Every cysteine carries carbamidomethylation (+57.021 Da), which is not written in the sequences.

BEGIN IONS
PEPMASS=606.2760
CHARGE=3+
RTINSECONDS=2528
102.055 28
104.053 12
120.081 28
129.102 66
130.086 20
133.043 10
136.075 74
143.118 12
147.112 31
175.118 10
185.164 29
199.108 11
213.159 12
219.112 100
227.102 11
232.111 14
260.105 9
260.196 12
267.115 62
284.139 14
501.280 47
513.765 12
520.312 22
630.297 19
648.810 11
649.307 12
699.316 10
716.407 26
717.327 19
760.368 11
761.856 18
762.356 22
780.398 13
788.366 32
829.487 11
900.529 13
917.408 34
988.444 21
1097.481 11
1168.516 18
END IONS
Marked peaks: 147.11 is y1; 260.20 is y2; 520.31 is y4; 1097.48 is y9; 1168.52 is y10; 648.81 is y11^2; 761.86 is y13^2; 649.31 is b5; 129.10 is y1-H2O; 130.09 is y1-NH3; 267.12 is a2; 102.06 is E immonium; 104.05 is M immonium; 136.08 is Y immonium; 762.36 is y13^2 13C
Best candidate: YMPEKADEDMSPYLK
How sure: 99%
Precursor error: +0.1 ppm
Backbone bonds with an ion: 7 of 14
Precursor neutral mass: 1815.806 Da
Order not shown by the fragments: Y1-M2, P3-E4, D7-S11, P12-Y13
Probably mixed in: RPNFDSAEALSKPWAK, 3+, precursor 606.31. Ions: 501.28 is y4; 630.30 is b5; 716.41 is y6; 717.33 is b6; 788.37 is b7; 829.49 is y7; 900.53 is y8; 917.41 is b8; 988.44 is b9

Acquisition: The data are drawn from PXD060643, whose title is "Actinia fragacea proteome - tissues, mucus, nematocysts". Sampled organism(s): Actinia fragacea. SDT lysis with sonication (tissues homogenised), FASP with trypsin digestion, C18 desalting; nano-LC-MS/MS on PepMap C18 column, Q Exactive HF, positive mode, data-dependent top-15 acquisition. Experimental condition: material: nematocysts; extract: SDT buffer protein extract, trypsin digest. The proteins had been digested by trypsin. Acquired on Q Exactive HF.